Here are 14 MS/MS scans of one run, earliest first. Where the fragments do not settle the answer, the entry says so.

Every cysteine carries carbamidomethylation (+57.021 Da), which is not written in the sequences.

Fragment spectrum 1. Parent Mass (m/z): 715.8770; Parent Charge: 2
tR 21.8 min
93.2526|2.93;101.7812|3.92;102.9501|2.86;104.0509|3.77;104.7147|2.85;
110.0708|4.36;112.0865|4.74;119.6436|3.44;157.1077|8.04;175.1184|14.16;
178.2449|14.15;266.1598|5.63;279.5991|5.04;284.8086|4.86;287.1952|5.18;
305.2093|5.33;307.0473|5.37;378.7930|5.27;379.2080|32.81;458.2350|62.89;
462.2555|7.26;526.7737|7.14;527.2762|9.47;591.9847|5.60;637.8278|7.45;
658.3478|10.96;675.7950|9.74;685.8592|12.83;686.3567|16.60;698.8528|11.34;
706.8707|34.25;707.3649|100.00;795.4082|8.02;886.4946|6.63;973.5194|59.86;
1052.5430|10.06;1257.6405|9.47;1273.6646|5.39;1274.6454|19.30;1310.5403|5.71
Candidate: RSVDSIHKEFGR (confident)
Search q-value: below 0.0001
Peaks accounted for:
imm. H: 110.0708
imm. R-NH3: 112.0865
y1-H2O: 157.1077
y1: 175.1184
internal HK: 266.1598
y3: 379.2080
b4: 458.2350
b8^2: 462.2555
b9^2: 526.7737
y11^2: 637.8278
b6: 658.3478
p-H2O^2: 706.8707
p-NH3^2: 707.3649
b7: 795.4082
y7: 886.4946
y8: 973.5194
b9: 1052.5430
y11: 1274.6454

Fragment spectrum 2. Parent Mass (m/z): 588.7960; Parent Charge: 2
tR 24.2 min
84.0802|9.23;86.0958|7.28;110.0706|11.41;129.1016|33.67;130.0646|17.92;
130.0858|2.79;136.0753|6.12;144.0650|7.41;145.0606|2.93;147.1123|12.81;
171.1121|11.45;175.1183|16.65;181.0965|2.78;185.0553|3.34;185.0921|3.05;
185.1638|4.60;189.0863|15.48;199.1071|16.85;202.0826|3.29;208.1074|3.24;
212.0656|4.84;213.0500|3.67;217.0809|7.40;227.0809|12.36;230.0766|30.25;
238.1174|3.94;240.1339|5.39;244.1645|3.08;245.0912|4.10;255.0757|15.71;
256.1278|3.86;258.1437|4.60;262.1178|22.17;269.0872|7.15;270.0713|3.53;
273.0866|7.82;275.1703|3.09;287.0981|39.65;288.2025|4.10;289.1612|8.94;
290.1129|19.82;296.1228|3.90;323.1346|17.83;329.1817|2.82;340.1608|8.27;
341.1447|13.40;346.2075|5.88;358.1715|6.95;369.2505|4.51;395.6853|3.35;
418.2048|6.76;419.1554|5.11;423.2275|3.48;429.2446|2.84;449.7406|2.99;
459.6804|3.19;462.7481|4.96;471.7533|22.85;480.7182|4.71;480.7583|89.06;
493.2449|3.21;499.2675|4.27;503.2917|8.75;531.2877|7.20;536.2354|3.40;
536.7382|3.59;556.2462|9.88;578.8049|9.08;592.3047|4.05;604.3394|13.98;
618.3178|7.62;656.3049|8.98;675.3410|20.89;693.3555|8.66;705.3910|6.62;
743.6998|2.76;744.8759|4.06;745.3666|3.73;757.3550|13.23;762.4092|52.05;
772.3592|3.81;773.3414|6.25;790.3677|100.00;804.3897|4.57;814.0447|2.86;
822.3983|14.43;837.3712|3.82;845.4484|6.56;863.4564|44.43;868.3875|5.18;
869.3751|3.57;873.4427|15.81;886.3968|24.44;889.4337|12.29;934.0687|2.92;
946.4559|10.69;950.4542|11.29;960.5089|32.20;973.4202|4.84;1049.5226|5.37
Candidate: DTPTGTTSQLR (confident)
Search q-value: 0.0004
Peaks accounted for:
imm. L/I: 86.0958
y1: 175.1183
a2: 189.0863
b2: 217.0809
internal PTG-H2O: 238.1174
internal PTG: 256.1278
y2: 288.2025
b3-H2O: 296.1228
internal SQL: 329.1817
y8-H2O^2: 423.2275
y9-H2O^2: 471.7533
y9^2: 480.7583
y4: 503.2917
y5: 604.3394
y6: 705.3910
y7: 762.4092
y8-H2O: 845.4484
y8: 863.4564
y9: 960.5089

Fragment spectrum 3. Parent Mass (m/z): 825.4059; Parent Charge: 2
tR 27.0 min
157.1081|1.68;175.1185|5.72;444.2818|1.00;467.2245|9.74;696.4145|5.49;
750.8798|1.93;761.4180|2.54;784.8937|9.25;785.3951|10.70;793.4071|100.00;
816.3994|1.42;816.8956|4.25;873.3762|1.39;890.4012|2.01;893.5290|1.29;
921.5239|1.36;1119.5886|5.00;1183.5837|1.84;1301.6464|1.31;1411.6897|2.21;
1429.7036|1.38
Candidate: RQLNALPQM(+15.99)DYER (fairly confident)
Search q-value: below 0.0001
Peaks accounted for:
y1-H2O: 157.1081
y1: 175.1185
y3: 467.2245
b6: 696.4145
p-CH4SO^2: 793.4071
p-H2O^2: 816.3994
p-NH3^2: 816.8956
y7-CH4SO: 890.4012
a8: 893.5290
b8: 921.5239
b10-CH4SO: 1119.5886
b10: 1183.5837
y11-CH4SO: 1301.6464
b12-CH4SO: 1411.6897
y12-CH4SO: 1429.7036

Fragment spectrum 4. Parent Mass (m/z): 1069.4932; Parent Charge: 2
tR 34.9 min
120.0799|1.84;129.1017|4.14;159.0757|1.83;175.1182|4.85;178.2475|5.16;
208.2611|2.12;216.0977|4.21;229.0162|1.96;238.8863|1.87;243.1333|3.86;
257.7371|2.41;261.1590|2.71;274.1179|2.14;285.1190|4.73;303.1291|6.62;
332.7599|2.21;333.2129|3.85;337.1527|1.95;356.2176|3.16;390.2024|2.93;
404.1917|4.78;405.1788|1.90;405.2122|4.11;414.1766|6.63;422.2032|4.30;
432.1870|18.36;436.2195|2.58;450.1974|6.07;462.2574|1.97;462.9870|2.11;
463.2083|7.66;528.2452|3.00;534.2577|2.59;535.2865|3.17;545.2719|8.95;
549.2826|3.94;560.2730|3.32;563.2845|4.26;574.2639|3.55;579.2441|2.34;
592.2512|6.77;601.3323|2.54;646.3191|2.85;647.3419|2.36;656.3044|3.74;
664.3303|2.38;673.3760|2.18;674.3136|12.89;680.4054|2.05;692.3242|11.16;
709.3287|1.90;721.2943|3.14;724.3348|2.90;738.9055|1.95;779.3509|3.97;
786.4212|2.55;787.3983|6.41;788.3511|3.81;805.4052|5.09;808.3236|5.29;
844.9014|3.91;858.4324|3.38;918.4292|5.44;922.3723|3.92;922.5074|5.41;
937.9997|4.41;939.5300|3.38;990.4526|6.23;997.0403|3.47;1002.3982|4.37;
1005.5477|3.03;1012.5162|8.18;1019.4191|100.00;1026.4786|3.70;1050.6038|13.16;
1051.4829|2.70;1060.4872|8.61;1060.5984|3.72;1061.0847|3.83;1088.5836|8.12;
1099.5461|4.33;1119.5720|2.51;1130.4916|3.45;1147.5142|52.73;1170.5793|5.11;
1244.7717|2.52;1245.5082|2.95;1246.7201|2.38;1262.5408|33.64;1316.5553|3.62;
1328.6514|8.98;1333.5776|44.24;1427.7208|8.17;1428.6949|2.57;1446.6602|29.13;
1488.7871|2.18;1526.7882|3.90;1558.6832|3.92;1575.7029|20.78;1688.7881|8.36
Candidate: SAGSFLELADKPNSEECQR (confident)
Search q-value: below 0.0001
Peaks accounted for:
imm. F: 120.0799
b2: 159.0757
y1: 175.1182
b3: 216.0977
internal LE: 243.1333
internal FL: 261.1590
b4-H2O: 285.1190
b4: 303.1291
internal LEL: 356.2176
internal FLE: 390.2024
internal GSFL: 405.2122
a5: 422.2032
b5-H2O: 432.1870
b5: 450.1974
y3: 463.2083
a6: 535.2865
b6-H2O: 545.2719
b6: 563.2845
y9^2: 574.2639
y4: 592.2512
a7: 664.3303
b7-H2O: 674.3136
b7: 692.3242
y5: 721.2943
y13-H2O^2: 779.3509
b8-H2O: 787.3983
y13^2: 788.3511
b8: 805.4052
y6: 808.3236
y14^2: 844.9014
b9-H2O: 858.4324
y15^2: 918.4292
y7: 922.3723
y17^2: 990.4526
y8-NH3: 1002.3982
y8: 1019.4191
p-H2O^2: 1060.4872
b11: 1119.5720
y9-NH3: 1130.4916
y9: 1147.5142
y10-NH3: 1245.5082
y10: 1262.5408
y11-NH3: 1316.5553
y11: 1333.5776
y12: 1446.6602
y13-NH3: 1558.6832
y13: 1575.7029
y14: 1688.7881

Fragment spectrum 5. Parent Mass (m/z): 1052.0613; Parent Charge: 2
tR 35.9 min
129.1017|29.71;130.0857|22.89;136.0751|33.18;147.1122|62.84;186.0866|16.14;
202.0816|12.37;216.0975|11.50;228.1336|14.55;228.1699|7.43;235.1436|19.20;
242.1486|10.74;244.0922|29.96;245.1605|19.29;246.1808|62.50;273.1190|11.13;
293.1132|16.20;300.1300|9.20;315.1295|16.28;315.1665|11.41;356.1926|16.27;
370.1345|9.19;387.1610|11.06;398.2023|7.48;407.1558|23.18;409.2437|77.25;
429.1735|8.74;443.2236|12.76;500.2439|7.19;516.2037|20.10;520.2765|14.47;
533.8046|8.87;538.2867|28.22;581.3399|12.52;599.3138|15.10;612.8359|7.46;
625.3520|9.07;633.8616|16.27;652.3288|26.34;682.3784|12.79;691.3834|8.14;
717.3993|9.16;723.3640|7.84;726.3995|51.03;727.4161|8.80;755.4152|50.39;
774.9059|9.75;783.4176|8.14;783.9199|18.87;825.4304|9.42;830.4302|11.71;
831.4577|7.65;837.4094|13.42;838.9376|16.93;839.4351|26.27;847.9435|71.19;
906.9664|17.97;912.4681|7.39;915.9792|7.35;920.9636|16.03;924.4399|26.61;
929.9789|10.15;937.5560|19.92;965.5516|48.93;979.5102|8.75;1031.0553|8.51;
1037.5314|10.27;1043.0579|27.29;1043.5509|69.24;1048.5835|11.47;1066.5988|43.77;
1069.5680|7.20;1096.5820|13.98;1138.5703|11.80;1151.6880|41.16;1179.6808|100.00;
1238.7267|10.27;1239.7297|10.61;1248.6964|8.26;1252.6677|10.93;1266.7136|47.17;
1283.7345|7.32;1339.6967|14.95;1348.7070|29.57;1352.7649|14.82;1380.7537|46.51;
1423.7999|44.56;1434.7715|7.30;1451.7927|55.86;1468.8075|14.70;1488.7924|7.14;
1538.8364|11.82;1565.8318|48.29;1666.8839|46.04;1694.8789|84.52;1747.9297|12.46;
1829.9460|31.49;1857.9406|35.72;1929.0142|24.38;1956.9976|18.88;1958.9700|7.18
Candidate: GGLQSGVRPITISNANEYVK (confident)
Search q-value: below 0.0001
Peaks accounted for:
y1-H2O: 129.1017
y1-NH3: 130.0857
imm. Y: 136.0751
y1: 147.1122
internal NA: 186.0866
internal SN: 202.0816
internal QS: 216.0975
b3: 228.1336
y2-H2O: 228.1699
internal LQ: 242.1486
internal NE: 244.0922
y2: 246.1808
internal QSG: 273.1190
internal EY: 293.1132
internal NAN: 300.1300
internal ANE: 315.1295
internal ISN: 315.1665
b4: 356.1926
internal SNAN: 387.1610
internal NEY: 407.1558
y3: 409.2437
internal NANE: 429.1735
b5: 443.2236
b6: 500.2439
y4-H2O: 520.2765
b11^2: 533.8046
y4: 538.2867
b12-H2O^2: 581.3399
b7: 599.3138
b13-NH3^2: 625.3520
b13^2: 633.8616
y5: 652.3288
b15-H2O^2: 717.3993
y6: 723.3640
b15^2: 726.3995
a8: 727.4161
b8: 755.4152
b16-NH3^2: 774.9059
b16^2: 783.4176
y7: 837.4094
b17-H2O^2: 838.9376
b17-NH3^2: 839.4351
b17^2: 847.9435
b18-NH3^2: 920.9636
y8: 924.4399
y17-NH3^2: 929.9789
a10: 937.5560
b10: 965.5516
y9: 1037.5314
p-H2O^2: 1043.0579
p-NH3^2: 1043.5509
b11-H2O: 1048.5835
b11: 1066.5988
y10: 1138.5703
a12: 1151.6880
b12: 1179.6808
a13: 1238.7267
a13 M+1: 1239.7297
b13-H2O: 1248.6964
b13: 1266.7136
y12: 1348.7070
a14: 1352.7649
b14: 1380.7537
a15: 1423.7999
b15-NH3: 1434.7715
b15: 1451.7927
b16: 1565.8318
a17: 1666.8839
b17: 1694.8789
y16: 1747.9297
a18: 1829.9460
b18: 1857.9406
a19: 1929.0142
b19: 1956.9976

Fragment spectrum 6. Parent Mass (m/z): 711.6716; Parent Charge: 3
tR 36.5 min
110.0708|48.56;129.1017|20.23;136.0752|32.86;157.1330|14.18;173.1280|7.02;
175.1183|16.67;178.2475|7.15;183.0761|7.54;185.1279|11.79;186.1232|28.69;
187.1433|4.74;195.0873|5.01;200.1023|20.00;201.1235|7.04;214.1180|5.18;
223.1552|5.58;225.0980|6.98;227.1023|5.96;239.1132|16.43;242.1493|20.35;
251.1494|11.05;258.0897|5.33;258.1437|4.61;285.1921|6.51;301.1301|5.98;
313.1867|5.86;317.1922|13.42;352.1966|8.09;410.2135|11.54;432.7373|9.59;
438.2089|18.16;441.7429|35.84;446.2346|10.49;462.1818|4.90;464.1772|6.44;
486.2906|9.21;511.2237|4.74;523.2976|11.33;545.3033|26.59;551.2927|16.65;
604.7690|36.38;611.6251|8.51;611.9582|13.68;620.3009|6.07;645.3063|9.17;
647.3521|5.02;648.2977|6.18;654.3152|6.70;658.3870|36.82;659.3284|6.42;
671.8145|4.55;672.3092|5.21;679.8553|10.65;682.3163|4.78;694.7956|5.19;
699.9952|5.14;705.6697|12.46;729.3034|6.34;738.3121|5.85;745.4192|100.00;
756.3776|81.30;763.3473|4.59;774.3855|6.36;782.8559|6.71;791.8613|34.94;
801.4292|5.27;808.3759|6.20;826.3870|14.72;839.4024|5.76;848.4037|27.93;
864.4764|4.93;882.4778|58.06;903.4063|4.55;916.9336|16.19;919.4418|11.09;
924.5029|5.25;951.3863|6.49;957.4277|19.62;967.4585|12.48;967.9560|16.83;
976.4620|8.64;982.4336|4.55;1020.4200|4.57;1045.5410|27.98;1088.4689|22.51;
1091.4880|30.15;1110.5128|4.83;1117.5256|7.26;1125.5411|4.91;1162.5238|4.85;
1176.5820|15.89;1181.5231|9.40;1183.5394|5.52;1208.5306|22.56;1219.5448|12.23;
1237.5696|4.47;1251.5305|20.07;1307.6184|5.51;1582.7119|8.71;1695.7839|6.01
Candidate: AQTHLGSMMMYHSIVEAAR (confident)
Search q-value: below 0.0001
Peaks accounted for:
imm. H: 110.0708
imm. Y: 136.0752
internal SI-CO: 173.1280
y1: 175.1183
b2-NH3: 183.0761
b2: 200.1023
internal SI: 201.1235
internal HL-CO: 223.1552
internal HS: 225.0980
internal TH: 239.1132
internal HL: 251.1494
internal LGS: 258.1437
internal YH: 301.1301
y3: 317.1922
internal THL: 352.1966
a4: 410.2135
y8-H2O^2: 432.7373
b4: 438.2089
y8^2: 441.7429
y4: 446.2346
a5: 523.2976
y5: 545.3033
b5: 551.2927
y16^3: 611.6251
y16^3 M+1: 611.9582
y11-H2O^2: 645.3063
y11^2: 654.3152
y6: 658.3870
b12^2: 694.7956
p-H2O^3: 705.6697
b13-H2O^2: 729.3034
b13^2: 738.3121
y7: 745.4192
y13^2: 763.3473
y14-H2O^2: 782.8559
y14^2: 791.8613
b8-H2O: 808.3759
b8: 826.3870
y15-H2O^2: 839.4024
y15^2: 848.4037
y8: 882.4778
y16^2: 916.9336
b9: 957.4277
y17^2: 967.4585
y17^2 M+1: 967.9560
y9: 1045.5410
b10: 1088.4689
y10: 1176.5820
b11: 1251.5305
y11: 1307.6184
y14: 1582.7119
y15: 1695.7839

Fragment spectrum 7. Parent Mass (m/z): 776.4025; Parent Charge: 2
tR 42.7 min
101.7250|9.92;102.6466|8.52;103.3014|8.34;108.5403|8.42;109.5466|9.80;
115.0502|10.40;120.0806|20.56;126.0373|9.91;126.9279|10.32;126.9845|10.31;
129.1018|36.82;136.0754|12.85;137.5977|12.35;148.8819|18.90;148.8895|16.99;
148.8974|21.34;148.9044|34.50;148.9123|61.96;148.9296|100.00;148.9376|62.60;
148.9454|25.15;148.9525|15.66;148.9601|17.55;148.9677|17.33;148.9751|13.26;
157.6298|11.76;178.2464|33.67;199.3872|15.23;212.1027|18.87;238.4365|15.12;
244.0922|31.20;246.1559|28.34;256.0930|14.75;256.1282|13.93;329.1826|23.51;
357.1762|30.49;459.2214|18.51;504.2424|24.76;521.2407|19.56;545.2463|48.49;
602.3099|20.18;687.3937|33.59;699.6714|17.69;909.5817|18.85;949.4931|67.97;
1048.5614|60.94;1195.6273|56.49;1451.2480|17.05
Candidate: GGEIFVFDMGKPVR (fairly confident)
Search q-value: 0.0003
Peaks accounted for:
b2: 115.0502
imm. F: 120.0806
b3: 244.0922
a4: 329.1826
b4: 357.1762
b5: 504.2424
y6: 687.3937
y8: 949.4931
y9: 1048.5614
y10: 1195.6273

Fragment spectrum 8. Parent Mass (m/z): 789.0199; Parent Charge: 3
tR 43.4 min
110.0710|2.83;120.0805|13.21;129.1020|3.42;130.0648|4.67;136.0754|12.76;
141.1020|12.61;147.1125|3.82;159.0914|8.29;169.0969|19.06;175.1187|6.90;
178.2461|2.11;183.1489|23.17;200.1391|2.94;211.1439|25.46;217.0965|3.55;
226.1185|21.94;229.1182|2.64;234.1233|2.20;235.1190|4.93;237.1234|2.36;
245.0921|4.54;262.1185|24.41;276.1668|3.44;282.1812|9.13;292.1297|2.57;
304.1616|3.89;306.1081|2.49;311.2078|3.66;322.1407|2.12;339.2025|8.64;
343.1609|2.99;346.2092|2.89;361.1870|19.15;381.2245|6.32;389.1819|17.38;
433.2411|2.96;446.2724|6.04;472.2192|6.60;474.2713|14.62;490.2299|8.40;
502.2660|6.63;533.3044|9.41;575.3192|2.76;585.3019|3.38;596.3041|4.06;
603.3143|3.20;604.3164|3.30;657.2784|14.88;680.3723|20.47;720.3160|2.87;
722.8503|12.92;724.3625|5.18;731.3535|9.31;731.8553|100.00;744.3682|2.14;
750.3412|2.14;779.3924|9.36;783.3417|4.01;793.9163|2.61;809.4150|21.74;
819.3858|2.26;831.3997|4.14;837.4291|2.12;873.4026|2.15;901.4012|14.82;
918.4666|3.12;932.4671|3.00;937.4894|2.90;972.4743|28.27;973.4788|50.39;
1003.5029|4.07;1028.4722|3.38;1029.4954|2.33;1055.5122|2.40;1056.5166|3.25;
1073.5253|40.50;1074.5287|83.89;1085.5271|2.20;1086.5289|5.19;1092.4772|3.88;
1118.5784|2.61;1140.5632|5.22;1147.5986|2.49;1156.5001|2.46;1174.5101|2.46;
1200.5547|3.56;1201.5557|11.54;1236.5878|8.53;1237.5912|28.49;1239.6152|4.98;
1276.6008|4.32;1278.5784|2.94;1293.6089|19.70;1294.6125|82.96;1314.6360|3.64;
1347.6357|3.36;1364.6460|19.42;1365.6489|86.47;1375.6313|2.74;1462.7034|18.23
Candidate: HGFWEPFWSVNM(+15.99)SEYAPHK (fairly confident)
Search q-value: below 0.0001
Peaks accounted for:
imm. H: 110.0710
imm. F: 120.0805
y1-H2O: 129.1020
imm. Y: 136.0754
y1: 147.1125
imm. W: 159.0914
y3: 381.2245
b5: 657.2784
y6: 744.3682
p-NH3^3: 783.3417
y7: 831.3997
a7: 873.4026
b7: 901.4012
y9: 1092.4772
b9-H2O: 1156.5001
b9: 1174.5101
y11: 1278.5784
Looks chimeric with: LPAGYTYEFSGLTR (2+), giving y1 175.1187, b2 211.1439, y2 276.1668, b3 282.1812, b4 339.2025, y4 446.2724, b5 502.2660, y5 533.3044, b6 603.3143, y6 680.3723, y7 809.4150, y8 972.4743, y9 1073.5253, y10 1236.5878, y11 1293.6089, y12 1364.6460

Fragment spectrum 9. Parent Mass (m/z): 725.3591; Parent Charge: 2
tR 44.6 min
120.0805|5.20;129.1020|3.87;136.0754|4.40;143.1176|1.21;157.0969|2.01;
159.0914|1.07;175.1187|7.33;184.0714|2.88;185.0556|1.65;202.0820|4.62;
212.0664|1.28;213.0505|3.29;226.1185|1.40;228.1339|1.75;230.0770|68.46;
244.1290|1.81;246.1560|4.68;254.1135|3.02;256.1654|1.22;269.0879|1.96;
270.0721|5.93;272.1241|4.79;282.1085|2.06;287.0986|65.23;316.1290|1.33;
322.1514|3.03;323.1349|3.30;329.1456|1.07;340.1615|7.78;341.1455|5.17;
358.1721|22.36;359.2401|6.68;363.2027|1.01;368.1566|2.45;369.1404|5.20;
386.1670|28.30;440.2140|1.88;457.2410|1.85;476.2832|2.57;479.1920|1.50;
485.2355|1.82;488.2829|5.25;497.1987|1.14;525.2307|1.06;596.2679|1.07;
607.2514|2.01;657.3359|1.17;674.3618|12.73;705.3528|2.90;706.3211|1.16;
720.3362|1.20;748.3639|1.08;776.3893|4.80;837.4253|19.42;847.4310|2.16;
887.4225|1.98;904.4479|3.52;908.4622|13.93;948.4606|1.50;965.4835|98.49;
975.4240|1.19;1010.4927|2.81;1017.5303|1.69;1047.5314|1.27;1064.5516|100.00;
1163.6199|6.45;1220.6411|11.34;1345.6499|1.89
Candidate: NDGVVGAYWEIAR (confident)
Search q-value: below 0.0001
Peaks accounted for:
internal GV-CO: 129.1020
imm. Y: 136.0754
internal GV: 157.0969
imm. W: 159.0914
y1: 175.1187
a2: 202.0820
b2-H2O: 212.0664
b2-NH3: 213.0505
internal VGA: 228.1339
b2: 230.0770
y2: 246.1560
internal GVV: 256.1654
b3-H2O: 269.0879
b3-NH3: 270.0721
internal DGV: 272.1241
b3: 287.0986
internal WE: 316.1290
a4: 358.1721
y3: 359.2401
b4-H2O: 368.1566
b4-NH3: 369.1404
b4: 386.1670
a5: 457.2410
internal YWE: 479.1920
b5: 485.2355
y4: 488.2829
b6-NH3: 525.2307
b7-NH3: 596.2679
y5-NH3: 657.3359
y5: 674.3618
y6: 837.4253
y7: 908.4622
y8-NH3: 948.4606
y8: 965.4835
y9-NH3: 1047.5314
y9: 1064.5516
y10: 1163.6199
y11: 1220.6411
Looks chimeric with: FATGKDGAVYFLQANDSTLR (3+), giving y4 476.2832, y6 705.3528, b8 748.3639, y7 776.3893, b9 847.4310, y8 904.4479, b10 1010.4927, y9 1017.5303

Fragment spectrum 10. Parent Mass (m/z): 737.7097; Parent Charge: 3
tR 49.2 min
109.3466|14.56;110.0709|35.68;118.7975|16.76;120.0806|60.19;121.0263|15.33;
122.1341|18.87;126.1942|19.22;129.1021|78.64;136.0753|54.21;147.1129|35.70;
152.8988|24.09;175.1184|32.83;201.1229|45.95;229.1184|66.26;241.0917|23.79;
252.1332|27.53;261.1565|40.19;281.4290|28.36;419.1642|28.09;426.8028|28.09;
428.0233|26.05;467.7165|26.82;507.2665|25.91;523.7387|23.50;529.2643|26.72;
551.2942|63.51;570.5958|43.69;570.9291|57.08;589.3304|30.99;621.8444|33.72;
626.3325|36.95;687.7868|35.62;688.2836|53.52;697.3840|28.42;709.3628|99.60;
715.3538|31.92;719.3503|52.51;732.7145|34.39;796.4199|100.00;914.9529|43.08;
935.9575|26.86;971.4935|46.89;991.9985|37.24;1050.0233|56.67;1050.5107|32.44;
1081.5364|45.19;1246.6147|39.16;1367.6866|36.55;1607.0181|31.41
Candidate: IDLYDPKWVDMVFAEKNK (fairly confident)
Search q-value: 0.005
Peaks accounted for:
imm. F: 120.0806
y1-H2O: 129.1021
imm. Y: 136.0753
y1: 147.1129
a2: 201.1229
b2: 229.1184
y2: 261.1565
y5: 589.3304
internal PKWVD: 626.3325
y13^2: 796.4199
y16^2: 991.9985
y9: 1081.5364

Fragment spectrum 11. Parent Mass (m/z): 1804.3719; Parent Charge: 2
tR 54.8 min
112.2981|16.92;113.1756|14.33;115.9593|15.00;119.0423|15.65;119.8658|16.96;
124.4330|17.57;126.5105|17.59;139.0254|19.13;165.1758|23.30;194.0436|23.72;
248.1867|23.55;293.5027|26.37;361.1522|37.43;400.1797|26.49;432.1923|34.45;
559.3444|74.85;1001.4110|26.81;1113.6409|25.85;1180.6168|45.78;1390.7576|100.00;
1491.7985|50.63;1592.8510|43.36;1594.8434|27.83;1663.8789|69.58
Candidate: M(+15.99)NVAYGTGDDPTTYSEIIATTPISGTAFGTPTTLK (tentative)
Peaks accounted for:
b3: 361.1522
b4: 432.1923
y5: 559.3444
y12: 1180.6168
y14: 1390.7576
y15: 1491.7985
y16: 1592.8510
y17: 1663.8789

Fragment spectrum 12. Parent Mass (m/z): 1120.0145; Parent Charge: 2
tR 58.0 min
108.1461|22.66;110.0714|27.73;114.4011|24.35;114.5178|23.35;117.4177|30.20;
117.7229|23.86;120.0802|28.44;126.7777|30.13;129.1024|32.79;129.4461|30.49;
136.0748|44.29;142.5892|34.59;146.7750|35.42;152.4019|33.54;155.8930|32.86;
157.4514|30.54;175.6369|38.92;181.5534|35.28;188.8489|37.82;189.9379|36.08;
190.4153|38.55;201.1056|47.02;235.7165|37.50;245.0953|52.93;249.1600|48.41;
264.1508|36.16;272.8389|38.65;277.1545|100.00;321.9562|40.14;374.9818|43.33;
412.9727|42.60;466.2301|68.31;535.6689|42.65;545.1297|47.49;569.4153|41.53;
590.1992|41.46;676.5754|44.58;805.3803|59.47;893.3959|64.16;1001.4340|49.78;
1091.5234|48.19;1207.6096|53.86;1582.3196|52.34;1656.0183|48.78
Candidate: IYLPMVGM(+15.99)M(+15.99)GIDWAYGFDK (doubtful); or IYLPM(+15.99)VGM(+15.99)MGIDWAYGFDK (doubtful); or IYLPM(+15.99)VGMM(+15.99)GIDWAYGFDK (doubtful)
Peaks accounted for for the first candidate:
imm. F: 120.0802
y1-H2O: 129.1024
imm. Y: 136.0748
a2: 249.1600
b2: 277.1545
y4: 466.2301
y8: 1001.4340

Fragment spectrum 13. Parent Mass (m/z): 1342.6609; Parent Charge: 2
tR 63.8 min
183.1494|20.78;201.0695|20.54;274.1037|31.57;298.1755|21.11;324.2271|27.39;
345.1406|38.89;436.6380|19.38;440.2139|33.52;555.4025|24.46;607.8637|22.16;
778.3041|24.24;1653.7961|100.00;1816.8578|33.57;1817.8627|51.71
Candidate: SADAISPLIYPDLMNDNGFATALFK (tentative)
Peaks accounted for:
b3: 274.1037
internal ISP: 298.1755
internal PLI: 324.2271
b4: 345.1406
b5-H2O: 440.2139
y15: 1653.7961
y16: 1816.8578
y16 M+1: 1817.8627

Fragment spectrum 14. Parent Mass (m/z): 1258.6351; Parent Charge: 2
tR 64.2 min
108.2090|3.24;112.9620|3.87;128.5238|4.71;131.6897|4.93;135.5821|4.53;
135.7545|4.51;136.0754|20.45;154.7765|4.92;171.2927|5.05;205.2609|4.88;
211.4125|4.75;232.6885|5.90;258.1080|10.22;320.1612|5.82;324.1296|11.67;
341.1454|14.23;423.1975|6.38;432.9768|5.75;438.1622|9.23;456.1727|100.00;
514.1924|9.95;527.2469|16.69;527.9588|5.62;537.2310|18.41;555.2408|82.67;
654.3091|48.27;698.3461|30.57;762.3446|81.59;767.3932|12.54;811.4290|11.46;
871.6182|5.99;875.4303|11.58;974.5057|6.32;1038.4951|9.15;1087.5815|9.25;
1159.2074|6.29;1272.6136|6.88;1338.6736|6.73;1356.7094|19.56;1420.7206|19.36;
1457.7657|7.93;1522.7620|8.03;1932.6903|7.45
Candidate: (-17.03)-QSAADVVLDITPTAIYLPQM(+15.99)GGEK (fairly confident)
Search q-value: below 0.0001
Peaks accounted for:
imm. Y: 136.0754
internal AAD: 258.1080
b4: 341.1454
b5-H2O: 438.1622
b5: 456.1727
a6: 527.2469
y5: 537.2310
b6: 555.2408
b7: 654.3091
y7-CH4SO: 698.3461
y7: 762.3446
b8: 767.3932
y8-CH4SO: 811.4290
y8: 875.4303
y9: 1038.4951
y10-CH4SO: 1087.5815
y13-CH4SO: 1356.7094
y13: 1420.7206
y14-CH4SO: 1457.7657

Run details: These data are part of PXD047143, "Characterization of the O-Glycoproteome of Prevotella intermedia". Source organism: Prevotella intermedia ATCC 25611 = DSM 20706. Sample details: strain: ATCC 25611. Proteolysis was carried out with trypsin. Instrument: Orbitrap Fusion Lumos.